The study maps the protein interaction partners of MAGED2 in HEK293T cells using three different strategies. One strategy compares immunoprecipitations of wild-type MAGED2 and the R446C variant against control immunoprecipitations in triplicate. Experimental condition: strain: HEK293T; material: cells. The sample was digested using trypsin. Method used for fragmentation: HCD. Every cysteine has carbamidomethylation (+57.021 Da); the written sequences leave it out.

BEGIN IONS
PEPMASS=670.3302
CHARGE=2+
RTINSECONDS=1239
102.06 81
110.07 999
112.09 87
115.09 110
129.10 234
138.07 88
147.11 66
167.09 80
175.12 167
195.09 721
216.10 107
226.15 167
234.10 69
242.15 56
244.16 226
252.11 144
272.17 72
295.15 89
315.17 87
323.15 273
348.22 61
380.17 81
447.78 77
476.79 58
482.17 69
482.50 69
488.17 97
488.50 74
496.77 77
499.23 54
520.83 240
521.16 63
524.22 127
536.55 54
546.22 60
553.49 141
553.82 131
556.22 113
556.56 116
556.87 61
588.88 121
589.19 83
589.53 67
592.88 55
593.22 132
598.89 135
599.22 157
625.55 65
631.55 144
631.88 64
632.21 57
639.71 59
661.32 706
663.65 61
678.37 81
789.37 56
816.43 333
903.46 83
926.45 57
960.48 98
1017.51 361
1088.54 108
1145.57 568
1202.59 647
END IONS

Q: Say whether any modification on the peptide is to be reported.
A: Nope.

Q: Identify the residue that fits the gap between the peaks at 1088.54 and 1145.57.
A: The spacing comes out at 57.03. That corresponds to glycine (G), residue mass 57.02.

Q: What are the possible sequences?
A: HGGAGGSPSVTWAR [99%]

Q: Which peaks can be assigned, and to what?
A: immonium H 110.07, b2 195.09, parent-H2O^2+ 661.32, y13 1202.59, y12 1145.57, y10 1017.51, y7 816.43, b4 323.15, y1 175.12, b3 252.11, b7 524.22, y11 1088.54, y9 960.48, a4 295.15, immonium R-NH3 112.09, y8 903.46, b5 380.17, a2 167.09, b3-H2O 234.10, b10-H2O 789.37

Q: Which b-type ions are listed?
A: b2, b3, b4, b5 and b7.

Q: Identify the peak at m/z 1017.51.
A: The ion observed at m/z 1017.51 is y10. It represents the last 10 residues (GGSPSVTWAR), charge 1+.